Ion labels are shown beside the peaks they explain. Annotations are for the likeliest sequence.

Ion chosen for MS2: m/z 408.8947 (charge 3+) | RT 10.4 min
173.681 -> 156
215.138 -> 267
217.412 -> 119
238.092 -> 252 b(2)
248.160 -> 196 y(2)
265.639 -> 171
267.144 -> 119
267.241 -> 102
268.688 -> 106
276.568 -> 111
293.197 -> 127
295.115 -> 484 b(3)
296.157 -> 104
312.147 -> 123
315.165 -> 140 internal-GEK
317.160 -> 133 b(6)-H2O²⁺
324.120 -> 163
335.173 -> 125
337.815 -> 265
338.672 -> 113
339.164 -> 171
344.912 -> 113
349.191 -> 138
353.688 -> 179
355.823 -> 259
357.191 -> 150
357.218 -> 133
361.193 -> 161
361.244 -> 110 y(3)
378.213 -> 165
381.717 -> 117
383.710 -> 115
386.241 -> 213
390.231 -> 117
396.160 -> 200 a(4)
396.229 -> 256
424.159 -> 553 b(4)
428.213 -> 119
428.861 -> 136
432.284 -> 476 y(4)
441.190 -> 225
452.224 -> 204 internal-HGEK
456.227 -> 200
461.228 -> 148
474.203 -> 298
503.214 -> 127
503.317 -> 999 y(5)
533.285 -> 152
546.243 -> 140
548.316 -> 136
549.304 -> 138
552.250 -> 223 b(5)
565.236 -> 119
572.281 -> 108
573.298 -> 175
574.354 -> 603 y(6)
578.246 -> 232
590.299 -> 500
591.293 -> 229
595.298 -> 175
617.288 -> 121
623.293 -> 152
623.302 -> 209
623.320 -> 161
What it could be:
* (+43.01)-GHGEKVAAALTK	85%
Elemental formula: C52H89N17O17
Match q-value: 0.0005

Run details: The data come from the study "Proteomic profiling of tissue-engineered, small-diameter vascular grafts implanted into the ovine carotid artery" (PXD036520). Organism(s): Ovis aries. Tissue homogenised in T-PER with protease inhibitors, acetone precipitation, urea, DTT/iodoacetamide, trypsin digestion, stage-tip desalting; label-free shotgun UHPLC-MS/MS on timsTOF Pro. The digestion used trypsin. MS/MS acquired on timsTOF Pro.